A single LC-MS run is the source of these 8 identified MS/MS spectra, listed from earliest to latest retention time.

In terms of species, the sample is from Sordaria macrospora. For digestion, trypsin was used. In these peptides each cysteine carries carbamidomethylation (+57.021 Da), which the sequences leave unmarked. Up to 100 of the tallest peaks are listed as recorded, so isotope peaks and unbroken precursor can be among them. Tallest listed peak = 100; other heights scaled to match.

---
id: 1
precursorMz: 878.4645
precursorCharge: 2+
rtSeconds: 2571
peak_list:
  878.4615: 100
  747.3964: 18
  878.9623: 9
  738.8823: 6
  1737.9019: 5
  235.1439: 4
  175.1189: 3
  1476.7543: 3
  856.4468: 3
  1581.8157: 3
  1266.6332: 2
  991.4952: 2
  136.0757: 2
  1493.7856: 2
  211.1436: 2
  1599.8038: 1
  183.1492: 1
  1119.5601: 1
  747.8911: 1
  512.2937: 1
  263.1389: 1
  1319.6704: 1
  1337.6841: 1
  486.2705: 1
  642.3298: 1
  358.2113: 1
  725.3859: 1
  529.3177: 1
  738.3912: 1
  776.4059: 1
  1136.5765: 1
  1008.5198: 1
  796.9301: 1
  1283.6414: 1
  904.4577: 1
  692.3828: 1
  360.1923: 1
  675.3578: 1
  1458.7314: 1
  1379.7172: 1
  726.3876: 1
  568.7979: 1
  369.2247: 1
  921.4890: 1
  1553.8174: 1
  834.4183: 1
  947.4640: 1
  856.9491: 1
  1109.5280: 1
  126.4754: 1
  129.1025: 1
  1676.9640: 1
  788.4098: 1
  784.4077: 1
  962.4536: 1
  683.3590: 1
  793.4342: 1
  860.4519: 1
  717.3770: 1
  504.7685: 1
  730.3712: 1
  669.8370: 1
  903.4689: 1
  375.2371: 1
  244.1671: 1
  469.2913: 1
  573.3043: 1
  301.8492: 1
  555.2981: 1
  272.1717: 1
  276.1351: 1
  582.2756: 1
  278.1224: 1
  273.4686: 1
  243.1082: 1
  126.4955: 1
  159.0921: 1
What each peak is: y1 +R = 175.1189 | y4 +PTR = 529.3177 | y5 +Y = 692.3828 | y6 +T = 793.4342 | y7 +Q = 921.4890 | y8 +S = 1008.5198 | y8++ = 504.7685 | y9 +Q = 1136.5765 | y9++ = 568.7979 | y10 +F = 1283.6414 | y10++ = 642.3298 | y12 +PL = 1493.7856 | y12++ = 747.3964 | y13++ +V = 796.9301 | b2 +YV = 263.1389 | b3 +P = 360.1923 | b13 = 1581.8157 | y4-NH3 = 512.2937 | y5-NH3 = 675.3578 | y6-NH3 = 776.4059 | y7-H2O = 903.4689 | y7-NH3 = 904.4577 | y8-NH3 = 991.4952 | y9-NH3 = 1119.5601 | y10-NH3 = 1266.6332 | y11-NH3 = 1379.7172 | y12-NH3 = 1476.7543 | y12-H2O++ = 738.3912 | y12-NH3++ = 738.8823 | y13-NH3++ = 788.4098 | a2 = 235.1439 | a13 = 1553.8174 | precursor++ = 878.4615 | int(PL-CO) = 183.1492 | int(PL) = 211.1436 | int(FQ) = 276.1351 | int(PLF) = 358.2113 | int(PLFQ) = 486.2705 | int(PLFQS) = 573.3043 | imm Y = 136.0757 | y12++ 13C = 747.8911 | precursor++ 13C = 878.9623
Best candidate: YVPLFQSQTYPTRR
Confidence: high, 99%
Not ruled out: none

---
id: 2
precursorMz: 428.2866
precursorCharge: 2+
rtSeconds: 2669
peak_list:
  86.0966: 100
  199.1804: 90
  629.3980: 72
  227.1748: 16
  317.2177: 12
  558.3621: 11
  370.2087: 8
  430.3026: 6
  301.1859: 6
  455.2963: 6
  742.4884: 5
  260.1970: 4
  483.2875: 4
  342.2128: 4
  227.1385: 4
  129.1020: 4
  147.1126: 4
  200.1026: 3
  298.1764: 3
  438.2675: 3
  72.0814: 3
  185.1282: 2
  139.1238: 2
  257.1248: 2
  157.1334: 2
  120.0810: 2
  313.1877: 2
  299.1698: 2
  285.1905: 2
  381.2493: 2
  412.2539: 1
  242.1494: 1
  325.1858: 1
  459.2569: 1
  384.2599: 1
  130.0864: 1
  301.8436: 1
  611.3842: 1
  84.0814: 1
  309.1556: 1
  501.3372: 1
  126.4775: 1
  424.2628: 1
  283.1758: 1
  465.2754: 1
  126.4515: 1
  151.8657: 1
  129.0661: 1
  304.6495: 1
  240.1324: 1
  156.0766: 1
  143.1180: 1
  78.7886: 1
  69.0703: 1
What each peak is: y1 +K = 147.1126 | y2 +L = 260.1970 | y3 +G = 317.2177 | y4 +L = 430.3026 | y5 +A = 501.3372 | y6 +G = 558.3621 | y7 +A = 629.3980 | y8 +I = 742.4884 | b2 +LI = 227.1748 | y1-H2O = 129.1020 | y1-NH3 = 130.0864 | a2 = 199.1804 | int(AG) = 129.0661 | int(IA-CO) = 157.1334 | int(IA) = 185.1282 | int(AGA) = 200.1026 | int(IAG) = 242.1494 | int(GALG) = 299.1698 | int(IAGA) = 313.1877 | imm K-NH3 = 84.0814 | imm L/I = 86.0966
Best candidate: LIAGALGLK
Confidence: high, 99%
Not ruled out: none

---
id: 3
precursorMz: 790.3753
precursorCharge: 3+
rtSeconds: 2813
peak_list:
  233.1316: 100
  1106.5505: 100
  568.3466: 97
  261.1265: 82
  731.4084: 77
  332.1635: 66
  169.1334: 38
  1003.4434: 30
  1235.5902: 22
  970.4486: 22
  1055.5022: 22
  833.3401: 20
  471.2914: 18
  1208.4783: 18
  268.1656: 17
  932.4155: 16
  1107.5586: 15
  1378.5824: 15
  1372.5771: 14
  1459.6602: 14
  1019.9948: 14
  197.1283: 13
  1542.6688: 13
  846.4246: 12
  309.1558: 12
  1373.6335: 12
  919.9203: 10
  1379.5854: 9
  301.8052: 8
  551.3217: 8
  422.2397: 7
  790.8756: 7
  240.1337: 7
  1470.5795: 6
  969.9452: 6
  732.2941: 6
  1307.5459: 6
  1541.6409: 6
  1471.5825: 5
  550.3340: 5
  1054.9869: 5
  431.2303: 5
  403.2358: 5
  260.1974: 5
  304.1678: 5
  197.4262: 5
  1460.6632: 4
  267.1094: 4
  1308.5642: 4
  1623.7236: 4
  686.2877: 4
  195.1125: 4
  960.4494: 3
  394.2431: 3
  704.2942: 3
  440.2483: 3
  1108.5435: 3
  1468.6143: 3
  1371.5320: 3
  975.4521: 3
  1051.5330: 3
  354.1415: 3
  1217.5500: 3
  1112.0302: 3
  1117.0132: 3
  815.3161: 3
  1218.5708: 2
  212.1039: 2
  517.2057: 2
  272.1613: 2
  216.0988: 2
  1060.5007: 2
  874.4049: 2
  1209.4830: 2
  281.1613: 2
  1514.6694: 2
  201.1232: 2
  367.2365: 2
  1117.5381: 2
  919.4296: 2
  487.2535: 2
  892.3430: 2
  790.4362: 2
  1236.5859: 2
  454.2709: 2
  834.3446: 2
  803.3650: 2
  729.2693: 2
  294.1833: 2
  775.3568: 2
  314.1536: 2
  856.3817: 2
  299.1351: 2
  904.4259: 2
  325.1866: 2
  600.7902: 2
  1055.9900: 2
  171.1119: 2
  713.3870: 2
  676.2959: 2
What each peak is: y2 +IK = 260.1974 | y4 +PN = 471.2914 | y5 +P = 568.3466 | y6 +Y = 731.4084 | y7 +D = 846.4246 | y9 +PY = 1106.5505 | y10 +E = 1235.5902 | y12 +SH = 1459.6602 | y15++ +SQY = 919.4296 | y16++ +T = 969.9452 | y18++ +AV = 1054.9869 | b2 +M(ox)L = 261.1265 | b3 +A = 332.1635 | b4 +V = 431.2303 | y4-NH3 = 454.2709 | y5-NH3 = 551.3217 | y10-NH3 = 1218.5708 | y13-NH3++ = 803.3650 | b2-CH4SO = 197.1283 | b3-CH4SO = 268.1656 | b3-H2O = 314.1536 | b4-CH4SO = 367.2365 | a2 = 233.1316 | a3 = 304.1678 | a4 = 403.2358 | int(AV) = 171.1119 | int(PP) = 195.1125 | int(VT) = 201.1232 | int(PN) = 212.1039 | int(SQ) = 216.0988 | int(HE) = 267.1094 | int(AVT) = 272.1613 | int(PPN) = 309.1558 | int(PNI) = 325.1866 | int(SHE) = 354.1415 | int(PPNI) = 422.2397 | int(YSHE) = 517.2057 | y9 13C = 1107.5586 | y10 13C = 1236.5859 | y12 13C = 1460.6632
Best candidate: M(ox)LAVTSQYSHEPYDYPPNIK
Confidence: high, 99%
Not ruled out: none

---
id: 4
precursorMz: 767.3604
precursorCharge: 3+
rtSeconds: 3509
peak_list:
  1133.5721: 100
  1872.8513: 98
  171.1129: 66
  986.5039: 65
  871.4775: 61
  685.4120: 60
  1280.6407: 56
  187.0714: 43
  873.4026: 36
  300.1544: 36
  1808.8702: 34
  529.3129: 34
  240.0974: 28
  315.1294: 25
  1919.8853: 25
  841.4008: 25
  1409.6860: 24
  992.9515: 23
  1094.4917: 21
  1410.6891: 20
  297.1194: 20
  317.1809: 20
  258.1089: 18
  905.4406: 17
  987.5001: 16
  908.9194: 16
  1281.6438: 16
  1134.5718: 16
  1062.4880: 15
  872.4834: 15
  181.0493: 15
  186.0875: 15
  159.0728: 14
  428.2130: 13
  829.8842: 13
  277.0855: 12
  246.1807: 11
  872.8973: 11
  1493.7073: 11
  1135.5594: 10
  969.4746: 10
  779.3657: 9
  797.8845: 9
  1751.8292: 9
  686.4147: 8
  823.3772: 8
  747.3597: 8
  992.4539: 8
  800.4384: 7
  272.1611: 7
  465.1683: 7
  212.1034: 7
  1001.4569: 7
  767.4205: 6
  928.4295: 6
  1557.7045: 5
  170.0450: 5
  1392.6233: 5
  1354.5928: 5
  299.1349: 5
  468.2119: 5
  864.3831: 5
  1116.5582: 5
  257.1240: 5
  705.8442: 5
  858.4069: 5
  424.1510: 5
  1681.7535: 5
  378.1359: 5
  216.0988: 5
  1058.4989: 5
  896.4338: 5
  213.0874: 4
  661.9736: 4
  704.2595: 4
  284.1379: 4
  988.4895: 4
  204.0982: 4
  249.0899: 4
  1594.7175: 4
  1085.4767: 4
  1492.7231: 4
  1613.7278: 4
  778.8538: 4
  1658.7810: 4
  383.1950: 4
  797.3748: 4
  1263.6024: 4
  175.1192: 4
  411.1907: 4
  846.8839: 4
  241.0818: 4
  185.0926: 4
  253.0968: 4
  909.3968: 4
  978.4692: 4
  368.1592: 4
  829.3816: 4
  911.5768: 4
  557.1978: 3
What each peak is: y2 +VK = 246.1807 | y4 +PW = 529.3129 | y5 +R = 685.4120 | y6 +D = 800.4384 | y7 +A = 871.4775 | y8 +D = 986.5039 | y9 +F = 1133.5721 | y10 +F = 1280.6407 | y11 +E = 1409.6860 | y13++ +TM(ox) = 829.3816 | y14++ +S = 872.8973 | y16 +GA = 1872.8513 | b2 +LG = 171.1129 | b3 +E = 300.1544 | b4 +Q = 428.2130 | y8-NH3 = 969.4746 | y10-NH3 = 1263.6024 | y12-CH4SO = 1492.7231 | y14-NH3++ = 864.3831 | y15-CH4SO = 1751.8292 | y17-NH3++ = 992.4539 | y19-NH3++ = 1085.4767 | b4-NH3 = 411.1907 | b5-NH3 = 468.2119 | a3 = 272.1611 | int(QG) = 186.0875 | int(GE) = 187.0714 | int(GAS) = 216.0988 | int(EQ-H2O) = 240.0974 | int(TM(ox)) = 249.0899 | int(QGA) = 257.1240 | int(EQ) = 258.1089 | int(M(ox)E) = 277.0855 | int(PW) = 284.1379 | int(GEQ-H2O) = 297.1194 | int(GEQ) = 315.1294 | int(M(ox)EF) = 424.1510 | y5 13C = 686.4147 | y7 13C = 872.4834 | y8 13C = 987.5001 | y9 13C = 1134.5718 | y10 13C = 1281.6438 | y11 13C = 1410.6891
Best candidate: LGEQGASTM(ox)EFFDADRPWVK
Confidence: high, 99%
Not ruled out: none

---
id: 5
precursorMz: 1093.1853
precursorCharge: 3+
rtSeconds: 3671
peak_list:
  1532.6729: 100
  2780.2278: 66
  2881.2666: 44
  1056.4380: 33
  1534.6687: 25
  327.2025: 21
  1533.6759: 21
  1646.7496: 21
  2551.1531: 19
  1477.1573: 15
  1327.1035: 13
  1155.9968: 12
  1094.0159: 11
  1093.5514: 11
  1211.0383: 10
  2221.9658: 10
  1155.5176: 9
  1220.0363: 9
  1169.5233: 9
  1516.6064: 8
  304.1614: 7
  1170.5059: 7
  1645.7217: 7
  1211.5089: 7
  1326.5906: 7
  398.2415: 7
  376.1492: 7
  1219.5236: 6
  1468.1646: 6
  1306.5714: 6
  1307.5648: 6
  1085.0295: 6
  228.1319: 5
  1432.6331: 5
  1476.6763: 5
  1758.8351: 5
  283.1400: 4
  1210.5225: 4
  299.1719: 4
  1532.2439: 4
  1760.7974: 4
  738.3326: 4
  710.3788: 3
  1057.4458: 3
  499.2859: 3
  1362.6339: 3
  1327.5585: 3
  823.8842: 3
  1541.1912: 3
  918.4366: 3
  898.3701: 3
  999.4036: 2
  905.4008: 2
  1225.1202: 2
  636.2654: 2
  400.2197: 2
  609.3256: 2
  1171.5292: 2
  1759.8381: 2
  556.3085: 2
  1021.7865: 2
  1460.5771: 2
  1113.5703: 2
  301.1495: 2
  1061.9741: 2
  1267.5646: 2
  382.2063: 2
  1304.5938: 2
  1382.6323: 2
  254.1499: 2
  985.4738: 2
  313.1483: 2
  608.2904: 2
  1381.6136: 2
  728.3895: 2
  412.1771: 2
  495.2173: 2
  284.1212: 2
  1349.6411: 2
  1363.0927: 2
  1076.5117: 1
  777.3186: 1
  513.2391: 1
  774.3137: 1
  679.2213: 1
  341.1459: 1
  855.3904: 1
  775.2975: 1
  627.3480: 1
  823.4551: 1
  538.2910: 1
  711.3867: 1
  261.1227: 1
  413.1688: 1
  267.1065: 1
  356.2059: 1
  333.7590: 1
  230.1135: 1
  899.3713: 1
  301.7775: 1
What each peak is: y2 +ER = 304.1614 | y6 = 738.3326 | y7 +C = 898.3701 | y8 +T = 999.4036 | y9 +G = 1056.4380 | y10 +L = 1169.5233 | y11 +H = 1306.5714 | y13 +PE = 1532.6729 | y15 +IL = 1758.8351 | y19 = 2221.9658 | b3 +VVQ = 327.2025 | b4 +A = 398.2415 | b5 +T = 499.2859 | b6 +G = 556.3085 | b7 +A = 627.3480 | b8 +T = 728.3895 | b26++ = 1349.6411 | y21-NH3++ = 1210.5225 | y25-NH3++ = 1381.6136 | b6-H2O = 538.2910 | b7-H2O = 609.3256 | b8-H2O = 710.3788 | b9-H2O = 823.4551 | int(ATG) = 230.1135 | int(QAT-H2O) = 283.1400 | int(VQA) = 299.1719 | int(QAT) = 301.1495 | int(VQAT) = 400.2197 | b8-H2O 13C = 711.3867 | y7 13C = 899.3713 | y9 13C = 1057.4458 | y11 13C = 1307.5648 | y13 13C = 1533.6759 | y13 13C2 = 1534.6687 | y15 13C = 1759.8381
Best candidate: VVQATGATIQSTCSDILPEHLGTCGTFEER
Confidence: high, 99%
Not ruled out: none

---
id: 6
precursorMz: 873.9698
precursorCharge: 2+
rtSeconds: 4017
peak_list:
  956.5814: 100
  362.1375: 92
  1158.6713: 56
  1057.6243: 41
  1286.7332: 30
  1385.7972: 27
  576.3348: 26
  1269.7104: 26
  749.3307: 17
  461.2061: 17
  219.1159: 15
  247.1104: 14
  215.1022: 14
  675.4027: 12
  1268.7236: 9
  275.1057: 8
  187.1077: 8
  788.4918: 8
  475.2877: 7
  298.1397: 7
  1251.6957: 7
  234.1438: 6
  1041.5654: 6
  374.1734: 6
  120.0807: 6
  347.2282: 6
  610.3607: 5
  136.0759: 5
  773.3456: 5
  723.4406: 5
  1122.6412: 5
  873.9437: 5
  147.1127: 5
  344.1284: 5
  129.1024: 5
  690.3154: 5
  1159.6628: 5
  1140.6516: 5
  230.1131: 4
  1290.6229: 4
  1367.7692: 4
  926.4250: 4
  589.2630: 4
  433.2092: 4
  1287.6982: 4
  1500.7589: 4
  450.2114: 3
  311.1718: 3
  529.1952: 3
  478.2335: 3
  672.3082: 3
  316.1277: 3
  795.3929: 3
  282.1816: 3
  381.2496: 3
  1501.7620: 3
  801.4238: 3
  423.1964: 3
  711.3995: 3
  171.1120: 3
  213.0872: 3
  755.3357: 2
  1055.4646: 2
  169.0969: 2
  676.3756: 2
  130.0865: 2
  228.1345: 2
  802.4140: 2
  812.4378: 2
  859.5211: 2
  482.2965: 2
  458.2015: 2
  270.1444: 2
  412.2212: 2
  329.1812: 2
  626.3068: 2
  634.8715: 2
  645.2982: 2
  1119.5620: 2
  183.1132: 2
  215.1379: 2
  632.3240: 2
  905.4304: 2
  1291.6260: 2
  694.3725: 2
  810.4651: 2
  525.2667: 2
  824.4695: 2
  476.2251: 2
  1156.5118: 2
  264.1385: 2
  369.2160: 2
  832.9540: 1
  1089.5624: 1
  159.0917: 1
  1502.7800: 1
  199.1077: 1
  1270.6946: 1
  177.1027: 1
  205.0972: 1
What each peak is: y1 +K = 147.1127 | y2 +S = 234.1438 | y3 +L = 347.2282 | y4 +Q = 475.2877 | y5 +T = 576.3348 | y6 +V = 675.4027 | y7 +L = 788.4918 | y8 +A = 859.5211 | y9 +P = 956.5814 | y10 +T = 1057.6243 | y11 +T = 1158.6713 | y12 +Q = 1286.7332 | y13 +V = 1385.7972 | b2 +DV = 215.1022 | b3 +M(ox) = 362.1375 | b4 +V = 461.2061 | b5 +Q = 589.2630 | b6 +T = 690.3154 | y1-H2O = 129.1024 | y1-NH3 = 130.0865 | y11-H2O = 1140.6516 | y12-H2O = 1268.7236 | y12-NH3 = 1269.7104 | b3-CH4SO = 298.1397 | b3-H2O = 344.1284 | b5-CH4SO = 525.2667 | b6-H2O = 672.3082 | b7-H2O = 773.3456 | a2 = 187.1077 | a4 = 433.2092 | int(PA) = 169.0969 | int(TP-CO) = 171.1120 | int(TP) = 199.1077 | int(VM(ox)-CO) = 219.1159 | int(VQ) = 228.1345 | int(QT) = 230.1131 | int(VM(ox)) = 247.1104 | int(TPA) = 270.1444 | int(PAL) = 282.1816 | int(VQT-H2O) = 311.1718 | int(VQT) = 329.1812 | int(PALV) = 381.2496 | int(PALVT) = 482.2965
Best candidate: DVM(ox)VQTTPALVTQLSK
Confidence: high, 99%
Not ruled out: none

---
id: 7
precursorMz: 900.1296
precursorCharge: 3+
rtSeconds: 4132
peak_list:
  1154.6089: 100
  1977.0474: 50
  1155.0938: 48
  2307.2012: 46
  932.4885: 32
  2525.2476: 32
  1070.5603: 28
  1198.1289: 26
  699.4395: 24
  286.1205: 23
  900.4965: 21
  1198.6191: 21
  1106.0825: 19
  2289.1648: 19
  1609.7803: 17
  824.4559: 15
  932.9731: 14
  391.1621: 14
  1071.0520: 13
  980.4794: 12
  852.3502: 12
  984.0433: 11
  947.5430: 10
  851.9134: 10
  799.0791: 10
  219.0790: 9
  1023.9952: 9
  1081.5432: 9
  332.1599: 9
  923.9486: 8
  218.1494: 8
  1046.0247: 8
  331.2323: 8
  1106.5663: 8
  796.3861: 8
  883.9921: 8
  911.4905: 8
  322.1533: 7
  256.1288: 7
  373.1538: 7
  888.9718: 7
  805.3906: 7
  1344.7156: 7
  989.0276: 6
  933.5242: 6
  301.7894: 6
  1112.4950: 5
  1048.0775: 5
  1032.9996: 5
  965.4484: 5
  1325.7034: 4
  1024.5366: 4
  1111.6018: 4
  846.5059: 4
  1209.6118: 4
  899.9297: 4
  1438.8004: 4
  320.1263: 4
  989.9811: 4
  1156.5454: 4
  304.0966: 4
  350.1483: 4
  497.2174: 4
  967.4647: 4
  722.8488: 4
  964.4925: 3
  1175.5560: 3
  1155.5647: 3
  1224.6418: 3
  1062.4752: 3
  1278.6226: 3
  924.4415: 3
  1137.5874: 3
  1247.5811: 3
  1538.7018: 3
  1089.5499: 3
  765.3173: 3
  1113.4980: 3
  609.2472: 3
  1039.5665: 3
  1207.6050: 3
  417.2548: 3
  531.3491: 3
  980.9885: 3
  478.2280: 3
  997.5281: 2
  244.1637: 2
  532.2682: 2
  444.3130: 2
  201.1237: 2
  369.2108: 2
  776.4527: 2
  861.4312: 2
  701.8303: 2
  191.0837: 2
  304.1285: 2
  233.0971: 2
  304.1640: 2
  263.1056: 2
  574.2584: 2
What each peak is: y2 +AK = 218.1494 | y3 +I = 331.2323 | y4 +I = 444.3130 | y5 +S = 531.3491 | y7 +PA = 699.4395 | y8 +F = 846.5059 | y9 +T = 947.5430 | y12 +PYH = 1344.7156 | y14++ +FR = 824.4559 | y15++ +E = 888.9718 | y16++ +S = 932.4885 | y17 +L = 1977.0474 | y17++ = 989.0276 | y18++ +Y = 1070.5603 | y19++ +A = 1106.0825 | y20++ +P = 1154.6089 | y21++ +S = 1198.1289 | y21+++ = 799.0791 | b3 +ATM = 304.1285 | b4 +S = 391.1621 | y2-NH3 = 201.1237 | b3-H2O = 286.1205 | b4-H2O = 373.1538 | b21-H2O++ = 1175.5560 | int(MS-CO) = 191.0837 | int(MS) = 219.0790 | int(SPA) = 256.1288 | int(TMS) = 320.1263 | int(PAY) = 332.1599 | int(PASI) = 369.2108
Best candidate: ATMSPAYLSEFRPYHTFPASIIAK
Confidence: high, 99%
Not ruled out: none

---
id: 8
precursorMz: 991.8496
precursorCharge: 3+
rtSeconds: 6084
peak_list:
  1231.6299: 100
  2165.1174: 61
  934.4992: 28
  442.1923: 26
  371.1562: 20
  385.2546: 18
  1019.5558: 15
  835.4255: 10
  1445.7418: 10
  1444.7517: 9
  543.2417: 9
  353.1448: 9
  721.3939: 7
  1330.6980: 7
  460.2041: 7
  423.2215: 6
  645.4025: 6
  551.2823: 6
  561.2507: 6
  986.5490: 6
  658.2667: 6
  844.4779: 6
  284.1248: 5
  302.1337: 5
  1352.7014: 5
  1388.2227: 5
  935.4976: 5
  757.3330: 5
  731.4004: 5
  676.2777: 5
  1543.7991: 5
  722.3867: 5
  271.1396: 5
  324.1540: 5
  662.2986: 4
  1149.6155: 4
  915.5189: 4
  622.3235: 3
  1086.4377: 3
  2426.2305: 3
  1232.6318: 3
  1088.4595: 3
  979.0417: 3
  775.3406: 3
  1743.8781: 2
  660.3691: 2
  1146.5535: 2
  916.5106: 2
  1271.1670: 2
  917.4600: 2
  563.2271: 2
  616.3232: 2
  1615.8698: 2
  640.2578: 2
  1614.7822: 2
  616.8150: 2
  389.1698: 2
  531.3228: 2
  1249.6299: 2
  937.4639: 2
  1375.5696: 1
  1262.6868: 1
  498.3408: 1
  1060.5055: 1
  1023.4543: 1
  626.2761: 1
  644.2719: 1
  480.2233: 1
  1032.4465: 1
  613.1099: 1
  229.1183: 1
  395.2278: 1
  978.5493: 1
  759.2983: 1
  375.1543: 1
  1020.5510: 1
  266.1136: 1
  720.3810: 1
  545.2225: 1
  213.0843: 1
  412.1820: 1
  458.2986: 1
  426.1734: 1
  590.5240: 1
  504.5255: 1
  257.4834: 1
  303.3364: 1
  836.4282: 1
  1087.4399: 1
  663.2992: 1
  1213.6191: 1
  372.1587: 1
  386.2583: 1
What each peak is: y5 = 531.3228 | y6 +E = 660.3691 | y7 +A = 731.4004 | y8 +L = 844.4779 | y9 +A = 915.5189 | y10 +A = 986.5490 | y11 +Y = 1149.6155 | y12 +L = 1262.6868 | y18++ = 978.5493 | b3 +AQA = 271.1396 | b6 +YNN = 662.2986 | b6-H2O = 644.2719 | b7-NH3 = 759.2983 | b22-NH3 = 2426.2305 | b22-NH3++ = 1213.6191 | b6 13C = 663.2992
Best candidate: AQAYNNNELPRPIETLYAALAETAALR
Confidence: fairly high, 90%
Not ruled out: none